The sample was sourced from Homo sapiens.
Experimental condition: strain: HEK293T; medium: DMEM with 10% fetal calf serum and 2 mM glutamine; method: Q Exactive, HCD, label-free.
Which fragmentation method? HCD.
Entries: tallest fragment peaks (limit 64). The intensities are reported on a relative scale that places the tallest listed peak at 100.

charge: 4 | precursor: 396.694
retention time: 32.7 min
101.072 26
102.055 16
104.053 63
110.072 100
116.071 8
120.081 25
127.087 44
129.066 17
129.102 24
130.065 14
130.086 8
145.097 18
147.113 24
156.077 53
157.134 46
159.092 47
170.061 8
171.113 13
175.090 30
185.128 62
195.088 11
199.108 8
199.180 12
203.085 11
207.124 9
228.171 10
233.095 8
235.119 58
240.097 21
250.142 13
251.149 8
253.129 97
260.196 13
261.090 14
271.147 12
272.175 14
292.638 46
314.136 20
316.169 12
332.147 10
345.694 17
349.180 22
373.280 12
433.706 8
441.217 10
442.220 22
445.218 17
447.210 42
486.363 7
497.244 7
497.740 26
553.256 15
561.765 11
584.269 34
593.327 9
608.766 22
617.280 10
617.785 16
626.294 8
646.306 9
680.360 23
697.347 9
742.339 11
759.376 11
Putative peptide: LAMEQQWLHGHPH
Posterior probability: 99%
PTMs: none; Share of listed intensity explained: 62%; Backbone bonds with an ion: 8 of 12; Protein's organism: Homo sapiens; Order not fixed by the main ion series: L1-A2, E4-Q6, G10-H11
What each peak is: Q immonium = 101.072 | E immonium = 102.055 | M immonium = 104.053 | H immonium = 110.072 | y1 = 156.077 | a2 = 157.134 | W immonium = 159.092 | internal AM-CO = 175.090 | b2 = 185.128 | internal HG = 195.088 | internal AM = 203.085 | internal ME-CO = 233.095 | y2-H2O = 235.119 | internal LH = 251.149 | y2 = 253.129 | internal ME = 261.090 | y5++ = 292.638 | b3 = 316.169 | internal HGH = 332.147 | y6++ = 349.180 | y7++ = 442.220 | y4 = 447.210 | y8-NH3++ = 497.740 | y9-NH3++ = 561.765 | y5 = 584.269 | y6 = 697.347